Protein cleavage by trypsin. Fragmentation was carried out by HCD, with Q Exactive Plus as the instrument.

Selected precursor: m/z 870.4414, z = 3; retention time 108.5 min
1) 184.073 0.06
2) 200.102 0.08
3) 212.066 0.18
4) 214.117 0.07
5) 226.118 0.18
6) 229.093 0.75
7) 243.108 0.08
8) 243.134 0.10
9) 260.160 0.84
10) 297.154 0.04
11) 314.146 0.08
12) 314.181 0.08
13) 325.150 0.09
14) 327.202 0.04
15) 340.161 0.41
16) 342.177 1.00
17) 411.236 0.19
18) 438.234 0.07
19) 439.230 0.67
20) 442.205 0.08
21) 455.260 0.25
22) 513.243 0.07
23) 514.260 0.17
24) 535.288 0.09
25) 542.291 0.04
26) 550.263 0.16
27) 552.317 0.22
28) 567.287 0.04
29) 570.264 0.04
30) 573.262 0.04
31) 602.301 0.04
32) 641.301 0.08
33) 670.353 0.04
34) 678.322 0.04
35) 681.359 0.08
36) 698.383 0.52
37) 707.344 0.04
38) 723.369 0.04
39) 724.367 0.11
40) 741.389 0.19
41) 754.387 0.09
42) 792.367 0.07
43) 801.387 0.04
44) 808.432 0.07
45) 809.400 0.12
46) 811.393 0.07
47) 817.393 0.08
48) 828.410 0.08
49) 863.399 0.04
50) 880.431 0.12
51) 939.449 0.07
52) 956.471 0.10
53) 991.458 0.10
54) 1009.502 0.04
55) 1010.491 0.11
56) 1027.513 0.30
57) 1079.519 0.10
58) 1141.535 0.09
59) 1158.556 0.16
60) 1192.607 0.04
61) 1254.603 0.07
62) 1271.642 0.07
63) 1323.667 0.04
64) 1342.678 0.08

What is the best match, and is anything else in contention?
  NNILSQASQAMLAQANQQPQNVLQ - confident, 99%

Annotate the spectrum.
[(260.160, "y2 +LQ"), (698.383, "y6"), (229.093, "b2 +NN"), (342.177, "b3 +I"), (455.260, "b4 +L"), (542.291, "b5 +S"), (670.353, "b6 +Q"), (741.389, "b7 +A"), (956.471, "b9 +SQ"), (1027.513, "b10 +A"), (1158.556, "b11 +M"), (1271.642, "b12 +L"), (1342.678, "b13 +A"), (243.134, "y2-17"), (681.359, "y6-17"), (212.066, "b2-17"), (325.150, "b3-17"), (438.234, "b4-17"), (724.367, "b7-17"), (811.393, "b8-17"), (939.449, "b9-17"), (1009.502, "b10-18"), (1010.491, "b10-17"), (1141.535, "b11-17"), (1254.603, "b12-17"), (314.181, "a3"), (200.102, "internal QA"), (214.117, "internal NV"), (226.118, "internal QP"), (243.108, "internal NQ"), (314.146, "internal QAN"), (327.202, "internal NVL"), (340.161, "internal PQN"), (439.230, "internal PQNV"), (442.205, "internal QANQ"), (552.317, "internal PQNVL")]

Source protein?
Flagellin (hag, P02968, Bacillus subtilis), residues 278 to 301.

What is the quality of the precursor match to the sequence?
Using the theoretical m/z of 870.4415, one obtains an error of -0.1 ppm.

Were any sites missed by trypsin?
It has none.

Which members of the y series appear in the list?
y2 and y6.